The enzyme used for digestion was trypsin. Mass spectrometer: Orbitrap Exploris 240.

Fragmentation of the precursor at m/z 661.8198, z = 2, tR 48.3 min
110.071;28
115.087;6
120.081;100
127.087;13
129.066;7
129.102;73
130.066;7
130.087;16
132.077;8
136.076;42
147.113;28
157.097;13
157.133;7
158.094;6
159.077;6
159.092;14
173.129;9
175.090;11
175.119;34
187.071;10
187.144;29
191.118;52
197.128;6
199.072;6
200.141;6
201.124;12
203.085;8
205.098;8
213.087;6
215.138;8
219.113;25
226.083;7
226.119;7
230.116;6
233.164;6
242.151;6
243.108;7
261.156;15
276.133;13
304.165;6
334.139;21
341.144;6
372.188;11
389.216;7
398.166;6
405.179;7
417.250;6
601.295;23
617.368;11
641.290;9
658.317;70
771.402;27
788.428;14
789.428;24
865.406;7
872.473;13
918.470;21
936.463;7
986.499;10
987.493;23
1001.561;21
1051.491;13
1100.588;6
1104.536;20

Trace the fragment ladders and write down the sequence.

The precursor at m/z 661.8198, charge 2+, has a neutral mass of 1321.625 Da.

Reading the y ions from the C-terminus, with water plus a proton (19.018) as the start:
y1 147.113: +128.095 = K
y2 261.156: +114.043 = N
y3 389.216: +128.060 = Q
y5 601.295: +212.079 = a gap that may be D + P (this step gives no order)
y6 658.317: +57.022 = G
y7 771.402: +113.085 = L/I
y8 918.470: +147.068 = F
y(n) 1104.536: +186.066 = a gap that may be W, or A + D, or E + G (this step gives no order)
From the last y ion to the whole peptide (MH+): 218.10 = a gap that may be A + F (this step gives no order)

The b-ion series, read from the N-terminus, with a start of 1.007 (one proton):
b2 219.113: +218.106 = a gap that may be A + F (this step gives no order)
b3 276.133: +57.020 = G
b4 405.179: +129.046 = E

Sequence with mass gaps: <gap 218.106>GEFLG<gap 212.079>QNK. I and L are not distinguished.

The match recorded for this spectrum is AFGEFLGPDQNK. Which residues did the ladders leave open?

AF weighs 218.106, for the gap of 218.106.
PD weighs 212.080, for the gap of 212.079.
The peptide's calculated mass is 1321.630 Da.

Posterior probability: 99%
Ions assigned:
m/z 147.113: y(1)
m/z 261.156: y(2)
m/z 389.216: y(3)
m/z 601.295: y(5)
m/z 658.317: y(6)
m/z 771.402: y(7)
m/z 918.470: y(8)
m/z 1104.536: y(10)
m/z 219.113: b(2)
m/z 276.133: b(3)
m/z 405.179: b(4)
m/z 129.102: y(1)-H2O
m/z 130.087: y(1)-NH3
m/z 372.188: y(3)-NH3
m/z 641.290: y(6)-NH3
m/z 191.118: a(2)
m/z 159.077: int(GE-CO)
m/z 187.071: int(GE)
m/z 205.098: int(FG)
m/z 213.087: int(PD)
m/z 243.108: int(QN)
m/z 334.139: int(FGE)
m/z 341.144: int(PDQ)
m/z 398.166: int(GPDQ)
m/z 120.081: immonium F